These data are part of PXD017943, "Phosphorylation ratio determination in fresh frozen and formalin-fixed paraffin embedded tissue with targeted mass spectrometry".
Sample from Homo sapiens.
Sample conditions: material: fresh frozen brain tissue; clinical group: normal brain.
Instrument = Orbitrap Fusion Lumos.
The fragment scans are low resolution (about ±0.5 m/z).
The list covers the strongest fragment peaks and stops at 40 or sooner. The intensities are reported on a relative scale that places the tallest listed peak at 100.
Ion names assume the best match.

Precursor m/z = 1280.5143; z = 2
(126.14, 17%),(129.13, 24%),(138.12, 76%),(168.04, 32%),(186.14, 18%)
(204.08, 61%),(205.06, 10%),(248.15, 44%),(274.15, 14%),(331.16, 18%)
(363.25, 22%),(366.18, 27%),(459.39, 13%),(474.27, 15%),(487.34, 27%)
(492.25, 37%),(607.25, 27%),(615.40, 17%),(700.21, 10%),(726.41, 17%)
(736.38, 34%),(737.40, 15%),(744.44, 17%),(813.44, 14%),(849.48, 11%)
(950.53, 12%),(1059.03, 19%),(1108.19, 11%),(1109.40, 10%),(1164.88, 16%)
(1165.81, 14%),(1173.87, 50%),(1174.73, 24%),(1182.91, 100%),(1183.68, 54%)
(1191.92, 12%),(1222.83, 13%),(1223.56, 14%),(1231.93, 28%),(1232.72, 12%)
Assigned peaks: y2 (248.15); y4 (492.25); y6 (736.38); b5 (487.34); y5 (607.25); y1-H2O (129.13); y3 (363.25); b3 (331.16); b7-H2O (726.41); b7 (744.44); b6 (615.40); y4-H2O (474.27); y6 iso1 (737.40); b8-H3PO4 (813.44); a5 (459.39); y8 (950.53); y7 (849.48); b20-H3PO4^2+ (1108.19)
Best candidate: KSDGVKES[Phospho]S[Phospho]ESTNTTIEDEDTK, 0.30 / KSDGVKES[Phospho]SES[Phospho]TNTTIEDEDTK, 0.15 / KSDGVKES[Phospho]SEST[Phospho]NTTIEDEDTK, 0.15 / KSDGVKES[Phospho]SESTNT[Phospho]TIEDEDTK, 0.10
These differ only in where the modification sits.
Measured neutral mass: 2559.014 Da